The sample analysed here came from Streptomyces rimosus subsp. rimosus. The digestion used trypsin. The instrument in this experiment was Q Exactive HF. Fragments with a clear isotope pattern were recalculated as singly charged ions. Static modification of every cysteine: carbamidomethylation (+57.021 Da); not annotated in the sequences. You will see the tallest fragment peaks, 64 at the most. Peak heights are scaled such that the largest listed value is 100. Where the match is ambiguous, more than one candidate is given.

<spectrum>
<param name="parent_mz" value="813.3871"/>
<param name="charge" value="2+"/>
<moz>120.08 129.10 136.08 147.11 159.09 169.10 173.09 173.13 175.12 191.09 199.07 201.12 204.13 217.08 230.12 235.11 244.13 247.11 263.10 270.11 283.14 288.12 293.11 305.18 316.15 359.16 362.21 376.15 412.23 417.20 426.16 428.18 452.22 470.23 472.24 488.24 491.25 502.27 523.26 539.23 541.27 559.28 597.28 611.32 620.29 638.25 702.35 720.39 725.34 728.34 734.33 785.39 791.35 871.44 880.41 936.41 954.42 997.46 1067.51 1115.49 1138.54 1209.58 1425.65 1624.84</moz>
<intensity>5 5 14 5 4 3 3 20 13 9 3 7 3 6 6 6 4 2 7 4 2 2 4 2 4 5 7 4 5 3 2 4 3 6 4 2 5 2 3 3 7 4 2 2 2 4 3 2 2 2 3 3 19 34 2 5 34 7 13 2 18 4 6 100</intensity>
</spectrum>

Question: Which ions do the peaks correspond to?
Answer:
129.10: y1-H2O
136.08: immonium Y
147.11: y1
173.09: internal TA
173.13: a2
199.07: internal DT-H2O
201.12: b2
204.13: y2
217.08: internal DT
244.13: internal TAA
270.11: internal DTA-H2O
288.12: internal DTA
305.18: y3
316.15: b3
359.16: internal DTAA
362.21: y4
417.20: b4
470.23: b5-H2O
488.24: b5
491.25: y5
541.27: b6-H2O
559.28: b6
620.29: y6
734.33: y7
791.35: y8
936.41: y9-H2O
954.42: y9
1067.51: y10
1138.54: y11
1209.58: y12
1425.65: y14

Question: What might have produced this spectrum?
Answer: SIDTAAIYGNEEGTGK (prob. 99%)

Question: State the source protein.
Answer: Oxidoreductase (SRIMR7_06820, A0ABY3YW23), residues 54 to 69.

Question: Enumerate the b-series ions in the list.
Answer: b2, b3, b4, b5 and b6.

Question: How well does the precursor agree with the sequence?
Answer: Error +1.0 ppm vs. calculated m/z 813.3863.